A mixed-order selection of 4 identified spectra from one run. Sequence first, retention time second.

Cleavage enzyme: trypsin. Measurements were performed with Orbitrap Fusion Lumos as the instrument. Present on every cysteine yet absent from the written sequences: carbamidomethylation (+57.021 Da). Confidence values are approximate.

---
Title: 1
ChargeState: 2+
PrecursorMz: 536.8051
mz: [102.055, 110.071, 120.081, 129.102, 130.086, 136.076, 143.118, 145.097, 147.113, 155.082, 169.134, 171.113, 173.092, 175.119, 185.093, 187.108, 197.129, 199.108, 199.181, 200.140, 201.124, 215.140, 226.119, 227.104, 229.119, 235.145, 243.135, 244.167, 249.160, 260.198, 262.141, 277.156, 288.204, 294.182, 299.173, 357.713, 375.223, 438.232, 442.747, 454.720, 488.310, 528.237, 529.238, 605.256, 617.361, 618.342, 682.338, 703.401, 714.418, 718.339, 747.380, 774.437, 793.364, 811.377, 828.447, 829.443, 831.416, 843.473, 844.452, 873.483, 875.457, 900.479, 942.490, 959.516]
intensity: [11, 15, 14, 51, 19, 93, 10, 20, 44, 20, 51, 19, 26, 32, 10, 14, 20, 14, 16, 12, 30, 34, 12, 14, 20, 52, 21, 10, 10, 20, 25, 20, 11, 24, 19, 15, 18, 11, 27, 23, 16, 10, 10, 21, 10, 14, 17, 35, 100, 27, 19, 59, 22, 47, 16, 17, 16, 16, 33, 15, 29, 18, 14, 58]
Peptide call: LGQASQLLDK - confident
Identified fragments:
- y(1)-18, 129.102
- y(1)-17, 130.086
- a(2), 143.118
- y(1), 147.113
- b(2), 171.113
- y(2), 262.141
- b(3), 299.173
- y(3), 375.223
- y(8)-18^2+, 442.747
- y(4), 488.310
- y(6), 703.401
- y(7), 774.437
- y(9)-17, 942.490
- y(9), 959.516
RT (min): 35.3

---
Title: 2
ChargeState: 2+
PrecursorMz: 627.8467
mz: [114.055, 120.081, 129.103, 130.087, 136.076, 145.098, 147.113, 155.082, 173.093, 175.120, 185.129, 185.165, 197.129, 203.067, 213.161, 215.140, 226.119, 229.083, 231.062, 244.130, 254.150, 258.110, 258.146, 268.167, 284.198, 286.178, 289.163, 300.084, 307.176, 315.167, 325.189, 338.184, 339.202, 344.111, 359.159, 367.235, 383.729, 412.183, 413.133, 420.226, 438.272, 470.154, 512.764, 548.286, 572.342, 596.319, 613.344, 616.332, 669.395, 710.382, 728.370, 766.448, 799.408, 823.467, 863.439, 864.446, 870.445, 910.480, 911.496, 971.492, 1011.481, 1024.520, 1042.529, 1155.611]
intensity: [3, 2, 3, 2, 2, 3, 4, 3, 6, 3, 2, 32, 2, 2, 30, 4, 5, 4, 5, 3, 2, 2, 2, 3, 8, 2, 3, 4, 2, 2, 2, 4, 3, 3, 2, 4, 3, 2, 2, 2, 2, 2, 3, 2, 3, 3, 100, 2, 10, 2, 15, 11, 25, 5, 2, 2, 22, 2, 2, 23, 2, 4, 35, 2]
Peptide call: VIATAADPNLGGR - confident
Identified fragments:
- int AT-28, 145.098
- int AT-18, 155.082
- int AT, 173.093
- y(1), 175.120
- int IA, 185.129
- a(2), 185.165
- b(2), 213.161
- int ATA-18, 226.119
- int ATA, 244.130
- int AAD, 258.110
- int IAT-18, 268.167
- b(3), 284.198
- int IAT, 286.178
- y(3), 289.163
- y(6)^2+, 307.176
- int ATAA, 315.167
- int PNL, 325.189
- int TAAD, 359.159
- b(4)-18, 367.235
- b(5)-18, 438.272
- y(11)-18^2+, 512.764
- y(6)-17, 596.319
- y(6), 613.344
- y(7), 728.370
- y(8), 799.408
- y(9), 870.445
- y(10), 971.492
- y(11)-18, 1024.520
- y(11), 1042.529
- y(12), 1155.611
RT (min): 34.2

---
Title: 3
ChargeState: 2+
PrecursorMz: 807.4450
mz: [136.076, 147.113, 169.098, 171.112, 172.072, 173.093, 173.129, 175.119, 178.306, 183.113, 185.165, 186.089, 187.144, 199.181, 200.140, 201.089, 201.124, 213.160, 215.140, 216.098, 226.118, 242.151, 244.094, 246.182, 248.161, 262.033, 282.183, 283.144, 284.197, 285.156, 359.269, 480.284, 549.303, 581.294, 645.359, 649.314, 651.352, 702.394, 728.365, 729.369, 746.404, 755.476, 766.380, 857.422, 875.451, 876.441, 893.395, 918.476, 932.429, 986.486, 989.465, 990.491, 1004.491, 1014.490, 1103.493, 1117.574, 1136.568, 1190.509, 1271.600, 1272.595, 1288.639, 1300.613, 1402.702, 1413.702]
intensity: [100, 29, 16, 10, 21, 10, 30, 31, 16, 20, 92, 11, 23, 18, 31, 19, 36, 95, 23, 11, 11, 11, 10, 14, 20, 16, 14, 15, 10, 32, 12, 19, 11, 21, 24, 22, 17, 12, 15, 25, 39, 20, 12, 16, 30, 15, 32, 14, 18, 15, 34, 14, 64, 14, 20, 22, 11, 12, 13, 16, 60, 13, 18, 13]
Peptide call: VLIGNLEETGNDLVK - confident
Identified fragments:
- y(1), 147.113
- a(2), 185.165
- b(2), 213.160
- y(2), 246.182
- int LIG, 284.197
- int IGN, 285.156
- y(3), 359.269
- b(5)-17, 480.284
- y(6), 645.359
- y(7), 746.404
- y(8), 875.451
- y(9)-18, 986.486
- y(9), 1004.491
- y(10), 1117.574
- y(12), 1288.639
RT (min): 54.5

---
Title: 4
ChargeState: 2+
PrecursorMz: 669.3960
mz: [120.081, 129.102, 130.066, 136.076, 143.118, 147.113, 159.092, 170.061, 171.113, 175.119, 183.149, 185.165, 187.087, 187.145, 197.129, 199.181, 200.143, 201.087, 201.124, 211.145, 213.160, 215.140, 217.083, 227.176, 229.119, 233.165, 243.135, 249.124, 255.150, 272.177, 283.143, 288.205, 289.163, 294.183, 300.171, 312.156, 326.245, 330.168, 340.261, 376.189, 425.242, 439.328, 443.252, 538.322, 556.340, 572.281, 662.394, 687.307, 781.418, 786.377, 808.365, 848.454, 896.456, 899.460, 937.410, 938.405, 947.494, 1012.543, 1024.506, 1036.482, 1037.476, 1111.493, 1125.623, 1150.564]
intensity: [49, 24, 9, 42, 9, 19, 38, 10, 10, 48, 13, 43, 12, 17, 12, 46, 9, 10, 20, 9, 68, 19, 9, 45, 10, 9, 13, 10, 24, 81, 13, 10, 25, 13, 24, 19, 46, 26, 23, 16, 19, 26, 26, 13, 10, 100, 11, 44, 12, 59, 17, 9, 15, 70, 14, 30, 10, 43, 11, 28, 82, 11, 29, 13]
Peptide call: LVILLVDGPQDR - confident
Identified fragments:
- y(1), 175.119
- a(2), 185.165
- b(2), 213.160
- b(3), 326.245
- int ILL, 340.261
- b(4), 439.328
- y(5), 572.281
- y(6), 687.307
- y(7), 786.377
- y(8), 899.460
- y(9), 1012.543
- y(10), 1125.623
RT (min): 78.2